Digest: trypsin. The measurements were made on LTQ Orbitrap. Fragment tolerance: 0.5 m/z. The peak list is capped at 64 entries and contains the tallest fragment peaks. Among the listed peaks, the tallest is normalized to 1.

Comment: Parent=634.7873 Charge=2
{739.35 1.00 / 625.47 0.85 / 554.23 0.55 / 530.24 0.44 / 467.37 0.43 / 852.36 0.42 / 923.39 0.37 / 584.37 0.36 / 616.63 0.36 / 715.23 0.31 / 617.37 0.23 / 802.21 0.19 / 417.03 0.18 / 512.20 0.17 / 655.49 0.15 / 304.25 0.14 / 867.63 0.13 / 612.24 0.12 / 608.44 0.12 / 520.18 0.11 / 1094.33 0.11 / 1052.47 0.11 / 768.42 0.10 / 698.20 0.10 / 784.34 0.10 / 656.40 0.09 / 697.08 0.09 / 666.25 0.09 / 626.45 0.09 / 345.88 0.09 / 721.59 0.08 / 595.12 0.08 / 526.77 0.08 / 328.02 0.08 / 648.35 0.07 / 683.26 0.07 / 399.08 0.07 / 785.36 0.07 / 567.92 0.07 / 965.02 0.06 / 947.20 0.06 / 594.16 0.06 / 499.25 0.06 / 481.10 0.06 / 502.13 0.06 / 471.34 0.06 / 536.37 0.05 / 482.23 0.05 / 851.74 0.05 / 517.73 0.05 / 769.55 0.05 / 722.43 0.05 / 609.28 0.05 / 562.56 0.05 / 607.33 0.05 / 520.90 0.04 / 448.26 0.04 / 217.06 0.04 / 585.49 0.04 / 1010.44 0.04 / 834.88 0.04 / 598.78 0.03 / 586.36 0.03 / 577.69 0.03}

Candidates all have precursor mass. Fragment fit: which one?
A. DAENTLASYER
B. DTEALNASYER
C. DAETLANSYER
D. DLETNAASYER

The peptide is DTEALNASYER (B). b and y ion matches: 9 for A, 18 for B, 12 for C and 10 for D.

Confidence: 0.99
Annotated peaks:
217.06 → b2
304.25 → y2
328.02 → b3-H2O
345.88 → b3
399.08 → b4-H2O
417.03 → b4
467.37 → y3
512.20 → b5-H2O
526.77 → y9^2
530.24 → b5
554.23 → y4
607.33 → y5-H2O
698.20 → b7-NH3
715.23 → b7
739.35 → y6
784.34 → b8-H2O
802.21 → b8
852.36 → y7
923.39 → y8
1052.47 → y9
1094.33 → b10